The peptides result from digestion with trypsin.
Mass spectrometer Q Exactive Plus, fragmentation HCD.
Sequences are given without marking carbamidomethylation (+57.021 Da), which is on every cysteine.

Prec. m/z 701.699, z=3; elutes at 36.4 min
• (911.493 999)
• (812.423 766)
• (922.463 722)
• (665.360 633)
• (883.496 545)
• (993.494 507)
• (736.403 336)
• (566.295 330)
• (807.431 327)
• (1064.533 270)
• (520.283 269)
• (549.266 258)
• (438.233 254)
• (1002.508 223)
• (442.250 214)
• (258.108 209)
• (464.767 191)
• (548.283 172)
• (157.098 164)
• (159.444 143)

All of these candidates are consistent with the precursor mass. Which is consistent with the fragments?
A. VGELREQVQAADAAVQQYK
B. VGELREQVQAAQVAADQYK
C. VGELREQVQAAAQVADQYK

Option A, VGELREQVQAADAAVQQYK.

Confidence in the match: near certain
Annotation:
b2: 157.098
internal-EQ: 258.108
y3: 438.233
b9++: 520.283
y4-H2O: 548.283
y4-NH3: 549.266
y4: 566.295
y5: 665.360
y6: 736.403
y7: 807.431
b7: 812.423
a8: 883.496
b8: 911.493
y8: 922.463
y9: 993.494
y18++: 1002.508
y10: 1064.533